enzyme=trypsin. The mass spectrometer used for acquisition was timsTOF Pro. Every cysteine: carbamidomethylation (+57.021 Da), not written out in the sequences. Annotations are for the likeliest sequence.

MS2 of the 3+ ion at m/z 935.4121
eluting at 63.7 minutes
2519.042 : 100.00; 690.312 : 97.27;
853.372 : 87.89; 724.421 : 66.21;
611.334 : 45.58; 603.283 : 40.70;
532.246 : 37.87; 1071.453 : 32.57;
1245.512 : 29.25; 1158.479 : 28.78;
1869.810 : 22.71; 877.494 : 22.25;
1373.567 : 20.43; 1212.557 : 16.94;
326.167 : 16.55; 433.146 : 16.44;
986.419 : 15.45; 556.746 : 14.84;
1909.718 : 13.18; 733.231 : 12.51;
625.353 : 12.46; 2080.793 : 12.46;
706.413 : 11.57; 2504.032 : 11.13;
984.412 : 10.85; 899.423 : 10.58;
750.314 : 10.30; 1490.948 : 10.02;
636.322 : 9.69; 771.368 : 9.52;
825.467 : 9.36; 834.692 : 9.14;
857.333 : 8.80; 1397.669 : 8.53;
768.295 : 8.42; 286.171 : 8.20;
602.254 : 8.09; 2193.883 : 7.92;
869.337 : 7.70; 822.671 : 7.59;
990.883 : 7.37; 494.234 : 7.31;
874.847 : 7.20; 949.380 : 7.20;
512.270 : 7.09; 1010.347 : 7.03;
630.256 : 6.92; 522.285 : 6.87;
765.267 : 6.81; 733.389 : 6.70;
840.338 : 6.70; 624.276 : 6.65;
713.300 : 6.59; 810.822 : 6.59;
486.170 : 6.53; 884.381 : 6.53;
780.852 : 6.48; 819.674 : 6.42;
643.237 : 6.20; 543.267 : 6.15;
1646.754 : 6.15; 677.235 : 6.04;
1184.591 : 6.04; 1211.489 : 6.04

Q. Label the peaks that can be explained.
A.
y4 532.25
y5 +A 603.28
y6 +S 690.31
y7 +Y 853.37
y8 +M 984.41
y9 +S 1071.45
y10 +S 1158.48
y11 +S 1245.51
y13 +GA 1373.57
y15 2+ +SC 810.82
y17 2+ +AG 874.85
y20 +TAC 2080.79
y21 +I 2193.88
y23 2+ +VE 1211.49
y24 +P 2519.04
b3 +SVV 286.17
b6 +PVE 611.33
b7 +I 724.42
b8 +T 825.47
b12 1184.59
b17 1646.75
b7-H2O 706.41
int PVE 326.17

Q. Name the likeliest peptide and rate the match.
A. SVVPVEITACAGSCGASSSMYSAENNR (confidence 0.99)

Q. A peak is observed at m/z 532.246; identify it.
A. The ion y4 accounts for m/z 532.246: the last 4 residues (ENNR), charge 1+.

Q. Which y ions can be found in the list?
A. y4, y5, y6, y7, y8, y9, y10, y11, y13, y15, y17, y20, y21, y23 and y24.

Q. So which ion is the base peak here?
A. The annotation at m/z 2519.042 is y24, which stands for the last 24 residues (PVEITACAGSCGASSSMYSAENNR), charge 1+.